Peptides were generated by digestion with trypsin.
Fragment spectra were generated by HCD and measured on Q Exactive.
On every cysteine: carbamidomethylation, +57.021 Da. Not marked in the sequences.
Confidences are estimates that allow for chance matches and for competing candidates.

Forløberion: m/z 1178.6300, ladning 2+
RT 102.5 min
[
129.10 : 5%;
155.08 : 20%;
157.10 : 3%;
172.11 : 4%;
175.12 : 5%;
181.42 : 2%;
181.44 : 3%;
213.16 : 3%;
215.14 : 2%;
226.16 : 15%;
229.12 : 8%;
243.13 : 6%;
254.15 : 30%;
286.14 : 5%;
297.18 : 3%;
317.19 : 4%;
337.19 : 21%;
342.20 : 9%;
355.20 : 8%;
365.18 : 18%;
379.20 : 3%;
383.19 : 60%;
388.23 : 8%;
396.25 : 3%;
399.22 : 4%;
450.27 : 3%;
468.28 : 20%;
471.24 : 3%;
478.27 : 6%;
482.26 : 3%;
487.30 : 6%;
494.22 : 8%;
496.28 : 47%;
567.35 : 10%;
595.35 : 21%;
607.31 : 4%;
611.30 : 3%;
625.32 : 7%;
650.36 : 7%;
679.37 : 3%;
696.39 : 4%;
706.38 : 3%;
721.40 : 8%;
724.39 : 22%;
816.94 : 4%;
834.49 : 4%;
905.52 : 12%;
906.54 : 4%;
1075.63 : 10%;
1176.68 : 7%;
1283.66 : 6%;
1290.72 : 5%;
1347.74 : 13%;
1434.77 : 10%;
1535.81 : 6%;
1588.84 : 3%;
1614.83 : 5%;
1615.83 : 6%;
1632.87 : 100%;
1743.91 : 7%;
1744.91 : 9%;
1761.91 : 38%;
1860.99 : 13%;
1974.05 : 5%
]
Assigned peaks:
1632.87  y17
383.19  b4
496.28  b5
1761.91  y18
254.15  b3
724.39  b7
595.35  b6
155.08  b2
468.28  a5
365.18  b4-H2O
226.16  a3
1860.99  y19
1347.74  y14
905.52  y9
1434.77  y15
567.35  a6
1075.63  y11
1744.91  y18-H2O M+1
342.20  int VEL
388.23  y4
721.40  y7
355.20  a4
229.12  int VE
650.36  y6
1743.91  y18-H2O
1176.68  y12
243.13  int EL
487.30  y5
1535.81  y16
478.27  b5-H2O
1615.83  y17-NH3
286.14  int GVE
129.10  int GV-CO
1290.72  y13
175.12  y1
1974.05  y20
834.49  y8
696.39  a7
399.22  int GVEL
816.94  y17(2+)
317.19  y3
471.24  int ELVE
706.38  b7-H2O
157.10  int GV
213.16  int LV
215.14  int EL-CO
Likeliest peptide: PGVELVEPTSGNTGIALAYVAAAR
Confidence: firm, 99%
Could also be: none
Theoretical neutral mass: 2355.2434 Da
Share of listed intensity explained: 88%
Backbone bonds with an ion: 20 of 23
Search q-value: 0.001
Order not fixed by the main ion series: P1-G2, G14-I15